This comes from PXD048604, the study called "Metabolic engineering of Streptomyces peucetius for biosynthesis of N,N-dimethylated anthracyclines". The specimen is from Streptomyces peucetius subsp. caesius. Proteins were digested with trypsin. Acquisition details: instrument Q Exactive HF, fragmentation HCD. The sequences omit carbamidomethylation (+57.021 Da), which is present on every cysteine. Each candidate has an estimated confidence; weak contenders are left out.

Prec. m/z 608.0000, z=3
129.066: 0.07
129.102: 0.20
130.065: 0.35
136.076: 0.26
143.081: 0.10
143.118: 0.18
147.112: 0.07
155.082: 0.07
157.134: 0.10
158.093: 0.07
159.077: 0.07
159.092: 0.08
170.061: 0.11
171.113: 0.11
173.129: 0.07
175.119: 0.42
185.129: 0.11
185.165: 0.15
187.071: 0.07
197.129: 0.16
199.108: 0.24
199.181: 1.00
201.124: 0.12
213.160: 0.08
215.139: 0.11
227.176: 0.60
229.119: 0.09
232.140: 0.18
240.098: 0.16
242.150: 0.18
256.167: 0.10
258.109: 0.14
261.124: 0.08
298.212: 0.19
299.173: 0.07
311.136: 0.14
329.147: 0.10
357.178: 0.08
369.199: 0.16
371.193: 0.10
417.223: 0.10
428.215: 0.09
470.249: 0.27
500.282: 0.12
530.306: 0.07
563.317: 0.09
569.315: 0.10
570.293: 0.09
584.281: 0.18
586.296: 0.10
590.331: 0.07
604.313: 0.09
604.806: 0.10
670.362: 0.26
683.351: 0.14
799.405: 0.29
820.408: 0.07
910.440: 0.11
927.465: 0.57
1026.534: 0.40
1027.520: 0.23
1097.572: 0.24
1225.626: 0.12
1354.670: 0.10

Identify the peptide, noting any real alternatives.
LLAAVEQAVQETVTHGR - 0.99

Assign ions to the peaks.
143.081 = internal AA | 143.118 = internal AV-CO | 157.134 = internal LA-CO | 158.093 = y1-NH3 | 171.113 = internal AV | 173.129 = internal TV-CO | 175.119 = y1 | 185.129 = internal LA | 199.181 = a2 | 201.124 = internal TV | 227.176 = b2 | 229.119 = internal VE | 232.140 = y2 | 240.098 = internal EQ-H2O | 242.150 = internal AAV | 256.167 = internal LAA | 258.109 = internal EQ | 298.212 = b3 | 299.173 = internal QAV | 311.136 = internal EQA-H2O | 329.147 = internal EQA | 357.178 = internal VEQ | 369.199 = y3 | 371.193 = internal AAVE | 428.215 = internal AVEQ | 470.249 = y4 | 569.315 = y5 | 604.313 = y11-H2O++ | 604.806 = y11-NH3++ | 670.362 = y6 | 799.405 = y7 | 910.440 = y8-NH3 | 927.465 = y8 | 1026.534 = y9 | 1097.572 = y10 | 1225.626 = y11 | 1354.670 = y12

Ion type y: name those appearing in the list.
y1, y2, y3, y4, y5, y6, y7, y8, y9, y10, y11 and y12.

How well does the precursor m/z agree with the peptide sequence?
m/z (calc) = 607.9988; error = +2.0 ppm.

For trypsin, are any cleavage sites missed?
There are none.

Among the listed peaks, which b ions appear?
b2 and b3.